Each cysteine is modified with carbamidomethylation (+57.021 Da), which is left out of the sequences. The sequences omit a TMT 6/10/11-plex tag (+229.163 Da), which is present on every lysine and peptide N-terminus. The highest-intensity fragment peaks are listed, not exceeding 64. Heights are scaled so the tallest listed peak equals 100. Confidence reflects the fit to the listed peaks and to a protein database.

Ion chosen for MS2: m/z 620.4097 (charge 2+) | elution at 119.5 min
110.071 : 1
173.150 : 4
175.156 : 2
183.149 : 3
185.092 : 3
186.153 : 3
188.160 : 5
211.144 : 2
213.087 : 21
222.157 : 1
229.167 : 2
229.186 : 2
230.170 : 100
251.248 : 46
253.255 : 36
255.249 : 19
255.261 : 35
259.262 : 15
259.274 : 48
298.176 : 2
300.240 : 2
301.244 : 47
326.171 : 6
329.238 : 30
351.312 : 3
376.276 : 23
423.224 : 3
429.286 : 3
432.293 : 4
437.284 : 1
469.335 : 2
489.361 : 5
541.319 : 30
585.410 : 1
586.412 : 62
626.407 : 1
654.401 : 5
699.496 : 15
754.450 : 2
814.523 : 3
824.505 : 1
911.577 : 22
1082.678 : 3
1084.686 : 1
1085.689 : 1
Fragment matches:
230.170,cleaved tag
301.244,a1
326.171,PDI internal
329.238,b1
376.276,y1
423.224,PDIP internal
489.361,y2
541.319,b3
586.412,y3
626.407,a4
654.401,b4
699.496,y4
814.523,y5
911.577,y6
Putative IDs:
1. VPDIPIK [98%]
Mods: only the fixed ones | Molecular formula: C53[13C]8H104N10[15N]2O14 | Theoretical neutral mass: 1238.8004 Da | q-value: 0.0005 | Precursor neutral mass: 1238.805 Da | Residues whose order the peaks leave open: none

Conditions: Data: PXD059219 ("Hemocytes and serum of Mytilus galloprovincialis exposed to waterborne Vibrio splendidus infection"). Organism(s): Mytilus galloprovincialis. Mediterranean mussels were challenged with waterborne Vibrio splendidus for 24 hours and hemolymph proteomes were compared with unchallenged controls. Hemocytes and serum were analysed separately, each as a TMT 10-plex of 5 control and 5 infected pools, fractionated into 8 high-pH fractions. Sample conditions: run type: fraction series; material: hemocytes; tmt mix: 5 control and 5 Vibrio splendidus infected pools; fraction: high pH fraction 6. Peptides were generated by digestion with trypsin. The instrument used was LTQ Orbitrap Elite.